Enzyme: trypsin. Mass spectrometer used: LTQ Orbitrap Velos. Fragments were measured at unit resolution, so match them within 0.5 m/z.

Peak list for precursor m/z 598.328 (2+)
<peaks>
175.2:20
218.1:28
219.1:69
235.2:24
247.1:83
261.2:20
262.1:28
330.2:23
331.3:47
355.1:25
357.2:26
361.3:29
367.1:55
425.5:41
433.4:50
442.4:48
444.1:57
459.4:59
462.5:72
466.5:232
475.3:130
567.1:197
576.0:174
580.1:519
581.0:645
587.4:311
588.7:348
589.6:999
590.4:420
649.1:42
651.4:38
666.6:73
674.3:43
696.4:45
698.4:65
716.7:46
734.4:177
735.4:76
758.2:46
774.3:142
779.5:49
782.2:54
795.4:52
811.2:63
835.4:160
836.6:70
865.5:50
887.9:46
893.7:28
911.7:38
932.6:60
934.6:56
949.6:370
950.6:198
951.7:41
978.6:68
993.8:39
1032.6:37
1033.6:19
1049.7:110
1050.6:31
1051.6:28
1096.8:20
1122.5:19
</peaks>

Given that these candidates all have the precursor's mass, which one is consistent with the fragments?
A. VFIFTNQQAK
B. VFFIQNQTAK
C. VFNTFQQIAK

The peptide is VFNTFQQIAK (C). Matched b and y ions by option: 9 for A, 7 for B and 15 for C.

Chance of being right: 0.99
Fragment matches:
218.1 y2
331.3 y3
459.4 y4
587.4 y5
734.4 y6
835.4 y7
949.6 y8
475.3 y8^2
1096.8 y9
247.1 b2
361.3 b3
462.5 b4
865.5 b7
978.6 b8
1049.7 b9
442.4 y4-NH3
932.6 y8-NH3
466.5 y8-H2O^2
1032.6 b9-NH3
219.1 a2
589.6 p-H2O^2
735.4 y6 isotope
836.6 y7 isotope
950.6 y8 isotope
1033.6 b9-NH3 isotope
1050.6 b9 isotope